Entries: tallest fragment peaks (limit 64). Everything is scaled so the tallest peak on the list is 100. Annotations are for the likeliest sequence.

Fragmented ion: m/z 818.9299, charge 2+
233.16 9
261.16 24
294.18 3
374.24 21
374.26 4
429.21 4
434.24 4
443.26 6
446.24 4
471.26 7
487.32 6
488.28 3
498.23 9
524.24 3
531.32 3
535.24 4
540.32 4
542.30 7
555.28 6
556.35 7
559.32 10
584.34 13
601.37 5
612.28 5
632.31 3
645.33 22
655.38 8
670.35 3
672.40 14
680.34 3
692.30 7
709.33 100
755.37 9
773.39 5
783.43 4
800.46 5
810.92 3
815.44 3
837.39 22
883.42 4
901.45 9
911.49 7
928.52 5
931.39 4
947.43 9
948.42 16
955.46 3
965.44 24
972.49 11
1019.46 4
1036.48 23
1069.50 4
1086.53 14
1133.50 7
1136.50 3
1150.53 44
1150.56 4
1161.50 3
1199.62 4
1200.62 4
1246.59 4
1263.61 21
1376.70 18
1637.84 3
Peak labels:
- a2, 233.16
- b2, 261.16
- y2, 294.18
- b3, 374.24
- y4-64, 434.24
- b4, 487.32
- y4, 498.23
- b5-17, 584.34
- b5, 601.37
- y5, 612.28
- y11(2+), 632.31
- y6-64, 645.33
- b6-17, 655.38
- b6, 672.40
- y12-17(2+), 680.34
- y6-17, 692.30
- y6, 709.33
- y7-64, 773.39
- b7-17, 783.43
- b7, 800.46
- y7, 837.39
- y8-64, 901.45
- b8-17, 911.49
- b8, 928.52
- y8-17, 948.42
- y8, 965.44
- y9-64, 972.49
- y9-17, 1019.46
- y9, 1036.48
- y10-64, 1086.53
- y10-17, 1133.50
- y10, 1150.53
- y11-17, 1246.59
- y11, 1263.61
- y12, 1376.70
Sequence: FLILNAQQPNGM(+15.99)FK
Posterior probability: 0.99
Formula: C75H117N19O20S; Mass error: +0.6 ppm; Explained intensity: 79%; Cleavages seen: 10 of 13; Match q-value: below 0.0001; Order not fixed by the main ion series: F1-L2, G11-M12, F13-K14

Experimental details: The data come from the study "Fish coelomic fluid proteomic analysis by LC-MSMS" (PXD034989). Proteins were subjected to digestion with trypsin. Instrument = timsTOF Pro.